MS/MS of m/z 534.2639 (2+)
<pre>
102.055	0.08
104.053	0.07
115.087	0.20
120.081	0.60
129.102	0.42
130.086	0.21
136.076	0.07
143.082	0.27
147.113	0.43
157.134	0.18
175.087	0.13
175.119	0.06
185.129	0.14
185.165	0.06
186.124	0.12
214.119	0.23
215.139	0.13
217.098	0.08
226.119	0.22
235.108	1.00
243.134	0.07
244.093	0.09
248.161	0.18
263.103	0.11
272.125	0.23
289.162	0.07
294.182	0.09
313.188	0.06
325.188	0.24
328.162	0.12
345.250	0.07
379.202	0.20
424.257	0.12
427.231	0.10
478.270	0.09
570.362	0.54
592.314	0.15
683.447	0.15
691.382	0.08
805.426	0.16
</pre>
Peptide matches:
- DFNVNVMTK, probability 0.99
PTMs: none | Chemical formula: C46H74N12O15S | Monoisotopic mass: 1066.5117 Da | Mass error: +1.4 ppm | Explained intensity: 57% | Bonds covered: 7 of 8 | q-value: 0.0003
Peak identities:
147.113 y1
248.161 y2
379.202 y3
478.270 y4
592.314 y5
691.382 y6
805.426 y7
263.103 b2
129.102 y1-H2O
130.086 y1-NH3
235.108 a2
186.124 internal NV-CO
214.119 internal NV
313.188 internal VNV
328.162 internal NVN
427.231 internal NVNV
104.053 imm. M
120.081 imm. F
Likely interfering peptide: AAEIIPQVVK, charge 2, m/z 534.33; its peaks: b2 143.082, b3 272.125, y3 345.250, y5 570.362, y6 683.447

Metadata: The analysed material came from Fusobacterium nucleatum subsp. nucleatum ATCC 23726. Sample conditions: strain: ATCC 23726; material: cells; genome: NZ_CP028109.1. Digestion enzyme: trypsin. Note that the data were acquired on Orbitrap Fusion with HCD fragmentation.